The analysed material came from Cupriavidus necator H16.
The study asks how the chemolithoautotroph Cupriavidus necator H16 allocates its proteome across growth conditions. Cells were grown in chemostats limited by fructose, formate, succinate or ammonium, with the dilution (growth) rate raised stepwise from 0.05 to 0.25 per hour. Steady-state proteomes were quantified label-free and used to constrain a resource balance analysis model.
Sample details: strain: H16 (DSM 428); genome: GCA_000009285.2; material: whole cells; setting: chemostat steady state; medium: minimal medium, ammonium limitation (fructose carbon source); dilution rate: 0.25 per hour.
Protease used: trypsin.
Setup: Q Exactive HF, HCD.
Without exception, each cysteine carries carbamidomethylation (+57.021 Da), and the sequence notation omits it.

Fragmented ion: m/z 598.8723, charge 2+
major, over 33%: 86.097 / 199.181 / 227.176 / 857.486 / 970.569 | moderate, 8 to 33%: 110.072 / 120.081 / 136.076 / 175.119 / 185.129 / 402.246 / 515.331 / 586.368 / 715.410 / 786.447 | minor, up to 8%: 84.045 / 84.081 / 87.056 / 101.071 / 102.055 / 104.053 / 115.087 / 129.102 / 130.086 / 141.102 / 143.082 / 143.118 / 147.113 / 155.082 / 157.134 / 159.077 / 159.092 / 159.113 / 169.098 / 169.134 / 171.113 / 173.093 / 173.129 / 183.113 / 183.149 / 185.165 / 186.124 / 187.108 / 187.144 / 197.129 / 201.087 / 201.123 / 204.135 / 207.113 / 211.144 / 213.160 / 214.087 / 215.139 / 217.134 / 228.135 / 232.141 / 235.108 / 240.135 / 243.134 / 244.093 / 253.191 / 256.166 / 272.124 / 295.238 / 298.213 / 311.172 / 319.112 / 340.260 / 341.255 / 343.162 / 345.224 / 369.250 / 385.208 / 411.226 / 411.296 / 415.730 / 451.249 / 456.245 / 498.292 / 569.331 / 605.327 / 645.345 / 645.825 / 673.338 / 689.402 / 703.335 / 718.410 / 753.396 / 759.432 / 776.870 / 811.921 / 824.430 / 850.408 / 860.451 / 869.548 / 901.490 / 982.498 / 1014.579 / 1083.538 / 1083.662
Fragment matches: 84.045 (E-H2O immonium), 86.097 (L/I immonium), 102.055 (E immonium), 115.087 (internal-AA-CO), 143.082 (internal-AA), 143.118 (internal-IG-CO), 157.134 (internal-IA-CO), 171.113 (internal-IG), 173.093 (internal-AE-CO), 175.119 (y1), 185.129 (internal-IA), 199.181 (a2), 201.087 (internal-AE), 227.176 (b2), 228.135 (internal-GLG), 232.141 (y2), 256.166 (internal-IAA), 272.124 (internal-AAE), 298.213 (internal-LIA), 340.260 (b3), 343.162 (internal-AAEA), 345.224 (y3), 369.250 (internal-LIAA), 385.208 (internal-IAAE), 402.246 (y4), 411.296 (b4), 515.331 (y5), 586.368 (y6), 715.410 (y7), 786.447 (y8), 857.486 (y9), 970.569 (y10), 1083.662 (y11)
Interpretation: ILIAAEAIGLGR
Assignment confidence: 0.99
Also possible: nothing close
Molecular formula: C54H97N15O15 | Theoretical neutral mass: 1195.7289 Da | Error: +1.0 ppm | Protein match: Acyl-CoA dehydrogenase (H16_A2596, Q0K8J3) | Location: 248-259 | Taxon: Cupriavidus necator